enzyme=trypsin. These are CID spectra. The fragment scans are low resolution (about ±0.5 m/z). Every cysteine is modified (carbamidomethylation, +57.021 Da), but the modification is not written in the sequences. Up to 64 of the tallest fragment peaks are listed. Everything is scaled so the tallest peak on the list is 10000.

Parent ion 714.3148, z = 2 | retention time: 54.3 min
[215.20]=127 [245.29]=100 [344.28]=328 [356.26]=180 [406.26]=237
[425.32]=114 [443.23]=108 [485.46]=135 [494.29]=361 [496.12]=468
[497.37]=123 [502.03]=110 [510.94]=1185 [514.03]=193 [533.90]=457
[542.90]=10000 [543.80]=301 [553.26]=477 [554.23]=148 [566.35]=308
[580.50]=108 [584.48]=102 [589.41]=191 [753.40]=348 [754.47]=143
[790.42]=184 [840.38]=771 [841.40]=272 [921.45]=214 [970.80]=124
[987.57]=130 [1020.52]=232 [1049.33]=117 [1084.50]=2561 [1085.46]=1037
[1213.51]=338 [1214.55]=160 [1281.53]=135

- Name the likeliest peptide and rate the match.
  TLEPM(+15.99)SAEM(+15.99)MQK (strong, 90%); or TLEPM(+15.99)SAEMM(+15.99)QK (very weak, 10%)
Too few site-determining ions to place the modification firmly.

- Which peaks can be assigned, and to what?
  b2 = 215.20, b3 = 344.28, y3 = 406.26, y8 2+ = 494.29, y9-H2O 2+ = 533.90, y9 2+ = 542.90, y4 = 553.26, y4 iso1 = 554.23, y6 = 753.40, y6 iso1 = 754.47, y7 = 840.38, y7 iso1 = 841.40, y9 = 1084.50, y9 iso1 = 1085.46, y10 = 1213.51, y10 iso1 = 1214.55, b11 = 1281.53

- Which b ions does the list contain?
  b2, b3 and b11.

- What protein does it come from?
  Uncharacterized protein (Bd2456, Q6MKE2, Bdellovibrio bacteriovorus), residues 304 to 315.

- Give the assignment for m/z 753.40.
  m/z 753.40 = y6; the last 6 residues (AEMMQK), charge 1+.

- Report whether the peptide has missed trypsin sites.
  No.